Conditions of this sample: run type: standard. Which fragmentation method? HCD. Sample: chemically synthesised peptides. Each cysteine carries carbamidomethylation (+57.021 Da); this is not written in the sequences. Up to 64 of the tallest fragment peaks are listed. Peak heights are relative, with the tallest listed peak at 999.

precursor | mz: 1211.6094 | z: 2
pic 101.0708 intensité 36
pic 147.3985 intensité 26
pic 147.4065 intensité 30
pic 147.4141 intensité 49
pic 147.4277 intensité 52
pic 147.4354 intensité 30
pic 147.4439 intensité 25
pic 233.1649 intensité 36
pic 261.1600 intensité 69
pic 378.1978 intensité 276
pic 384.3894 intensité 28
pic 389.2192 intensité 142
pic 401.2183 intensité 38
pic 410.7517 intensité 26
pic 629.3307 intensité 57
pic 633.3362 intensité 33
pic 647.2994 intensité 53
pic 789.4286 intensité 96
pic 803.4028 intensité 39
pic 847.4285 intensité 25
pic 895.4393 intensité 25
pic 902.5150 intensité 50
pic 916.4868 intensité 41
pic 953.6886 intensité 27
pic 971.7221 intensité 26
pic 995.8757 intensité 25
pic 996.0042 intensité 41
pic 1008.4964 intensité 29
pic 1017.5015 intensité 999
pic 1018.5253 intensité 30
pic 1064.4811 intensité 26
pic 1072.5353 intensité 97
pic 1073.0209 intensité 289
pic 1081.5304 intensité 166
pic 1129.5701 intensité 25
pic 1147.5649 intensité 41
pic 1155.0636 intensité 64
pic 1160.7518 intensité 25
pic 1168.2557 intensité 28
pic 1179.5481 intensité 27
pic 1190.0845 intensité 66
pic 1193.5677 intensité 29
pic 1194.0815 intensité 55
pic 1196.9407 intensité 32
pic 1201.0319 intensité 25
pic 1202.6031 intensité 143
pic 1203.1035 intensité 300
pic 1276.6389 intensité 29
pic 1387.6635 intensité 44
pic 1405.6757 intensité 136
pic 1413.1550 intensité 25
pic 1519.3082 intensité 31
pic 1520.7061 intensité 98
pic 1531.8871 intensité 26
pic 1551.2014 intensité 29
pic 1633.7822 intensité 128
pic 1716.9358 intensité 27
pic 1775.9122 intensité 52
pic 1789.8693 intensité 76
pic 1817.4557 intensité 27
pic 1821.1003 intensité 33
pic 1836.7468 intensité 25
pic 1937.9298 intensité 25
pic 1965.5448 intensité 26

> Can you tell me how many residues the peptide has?
Length: 22 residues.

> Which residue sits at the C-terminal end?
K (lysine).

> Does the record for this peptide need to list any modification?
The answer is no.

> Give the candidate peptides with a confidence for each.
LFQPFGVIDECTVLRGPDGSSK
Posterior probability: 99%
Alternatives: -

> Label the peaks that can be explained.
378.20 [y4], 647.30 [y7 +GPD], 803.40 [y8 +R], 916.49 [y9 +L], 1276.64 [y12 +CTV], 1405.68 [y13 +E], 1520.71 [y14 +D], 1633.78 [y15 +I], 1789.87 [y17 +GV], 895.44 [y17++], 1017.50 [y19++ +PF], 1081.53 [y20++ +Q], 1155.06 [y21++ +F], 261.16 [b2 +LF], 389.22 [b3 +Q], 633.34 [b5 +PF], 789.43 [b7 +GV], 902.52 [b8 +I], 1775.91 [b15], 1387.66 [y13-H2O], 1008.50 [y19-H2O++], 1072.54 [y20-H2O++], 1073.02 [y20-NH3++], 233.16 [a2], 1202.60 [prec-H2O++], 1203.10 [prec-NH3++], 401.22 [internal-PFGV], 629.33 [internal-PFGVID], 101.07 [imm. Q]

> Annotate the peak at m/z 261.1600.
Ion: b2. m/z: 261.1600. Corresponds to the first 2 residues (LF), charge 1+.

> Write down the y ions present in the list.
y4, y7, y8, y9, y12, y13, y14, y15, y17, y19, y20 and y21.

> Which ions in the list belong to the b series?
b2, b3, b5, b7, b8 and b15.

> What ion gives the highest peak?
The peak at m/z 1017.5015 comes from y19++, that is, the last 19 residues (PFGVIDECTVLRGPDGSSK), charge 2+.